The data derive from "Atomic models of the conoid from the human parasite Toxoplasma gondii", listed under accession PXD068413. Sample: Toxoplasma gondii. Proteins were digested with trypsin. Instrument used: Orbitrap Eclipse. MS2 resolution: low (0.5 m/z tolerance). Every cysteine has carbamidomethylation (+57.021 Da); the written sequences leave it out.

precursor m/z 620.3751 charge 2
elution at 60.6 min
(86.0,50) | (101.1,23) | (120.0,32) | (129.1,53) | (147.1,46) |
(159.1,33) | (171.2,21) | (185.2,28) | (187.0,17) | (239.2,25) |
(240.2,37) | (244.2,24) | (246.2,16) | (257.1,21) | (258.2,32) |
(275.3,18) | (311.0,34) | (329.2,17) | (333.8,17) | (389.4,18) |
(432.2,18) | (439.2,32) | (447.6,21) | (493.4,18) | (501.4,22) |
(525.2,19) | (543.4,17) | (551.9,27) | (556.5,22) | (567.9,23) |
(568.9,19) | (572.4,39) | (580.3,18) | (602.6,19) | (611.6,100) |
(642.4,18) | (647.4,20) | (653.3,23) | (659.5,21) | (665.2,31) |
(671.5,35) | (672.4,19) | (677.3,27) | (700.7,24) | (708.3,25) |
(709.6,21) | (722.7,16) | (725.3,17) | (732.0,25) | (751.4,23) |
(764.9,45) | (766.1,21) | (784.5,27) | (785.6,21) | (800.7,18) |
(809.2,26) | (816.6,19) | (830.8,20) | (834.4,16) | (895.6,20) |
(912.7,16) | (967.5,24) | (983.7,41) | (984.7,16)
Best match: QQAQLVALLQK
Conf.: very high
Mods: none
Backbone bonds with an ion: 9 of 10
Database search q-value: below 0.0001
From protein: Protein SEY1 homolog (TGME49_314970, S8G2I6)
Residues: 493-503
Order taken from the database: none
Fragment annotation:
86.0 immonium L/I
101.1 a(1)
129.1 y(1)-H2O
147.1 y(1)
239.2 b(2)-H2O
240.2 b(2)-NH3
257.1 b(2)
258.2 y(2)-NH3
275.3 y(2)
439.2 b(4)-NH3
501.4 y(4)
556.5 y(10)++
572.4 y(5)
611.6 prec-H2O++
671.5 y(6)
672.4 y(6) iso1
784.5 y(7)
834.4 b(8)-H2O
895.6 y(8)-NH3
912.7 y(8)
983.7 y(9)
984.7 y(9) iso1